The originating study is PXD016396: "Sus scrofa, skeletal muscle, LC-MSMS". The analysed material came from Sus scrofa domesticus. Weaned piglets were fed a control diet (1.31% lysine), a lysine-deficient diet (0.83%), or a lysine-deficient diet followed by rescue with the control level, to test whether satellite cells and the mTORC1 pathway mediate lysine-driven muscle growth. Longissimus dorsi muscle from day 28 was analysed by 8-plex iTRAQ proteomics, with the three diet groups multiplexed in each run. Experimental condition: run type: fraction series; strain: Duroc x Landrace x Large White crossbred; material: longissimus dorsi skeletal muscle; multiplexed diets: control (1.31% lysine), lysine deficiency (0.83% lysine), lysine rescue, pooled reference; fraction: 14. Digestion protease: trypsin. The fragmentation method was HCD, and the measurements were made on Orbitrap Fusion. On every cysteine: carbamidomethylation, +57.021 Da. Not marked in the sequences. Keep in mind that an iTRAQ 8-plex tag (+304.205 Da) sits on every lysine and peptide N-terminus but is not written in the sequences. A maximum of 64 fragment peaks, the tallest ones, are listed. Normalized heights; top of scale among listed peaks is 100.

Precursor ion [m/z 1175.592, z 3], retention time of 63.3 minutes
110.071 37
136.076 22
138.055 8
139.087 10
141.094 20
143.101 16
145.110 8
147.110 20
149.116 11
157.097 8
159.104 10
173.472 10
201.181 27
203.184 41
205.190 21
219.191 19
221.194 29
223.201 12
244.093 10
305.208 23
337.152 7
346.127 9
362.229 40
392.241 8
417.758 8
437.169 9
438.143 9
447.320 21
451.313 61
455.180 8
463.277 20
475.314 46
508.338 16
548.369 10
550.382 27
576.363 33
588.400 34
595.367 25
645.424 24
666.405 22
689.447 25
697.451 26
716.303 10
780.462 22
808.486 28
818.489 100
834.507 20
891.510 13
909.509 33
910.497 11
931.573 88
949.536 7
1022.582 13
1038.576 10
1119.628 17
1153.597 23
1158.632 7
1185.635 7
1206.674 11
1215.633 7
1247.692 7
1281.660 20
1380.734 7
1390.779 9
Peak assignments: {"136.076": "imm(Y)", "244.093": "DAG internal", "392.241": "b1", "438.143": "YNC internal", "451.313": "y1", "463.277": "b2", "508.338": "y2", "548.369": "a3", "576.363": "b3", "595.367": "y3", "666.405": "y4", "689.447": "b4", "818.489": "b5", "931.573": "b6", "1022.582": "y7", "1185.635": "y8"}
Suggested sequence: SAILEIPSSTVEDAGQYNCYIENASGK (prob. 99%)
Molecular formula: C138[13C]14H242N38[15N]2O53S
Bonds covered: 12 of 26
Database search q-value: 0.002
Precursor neutral mass: 3523.754 Da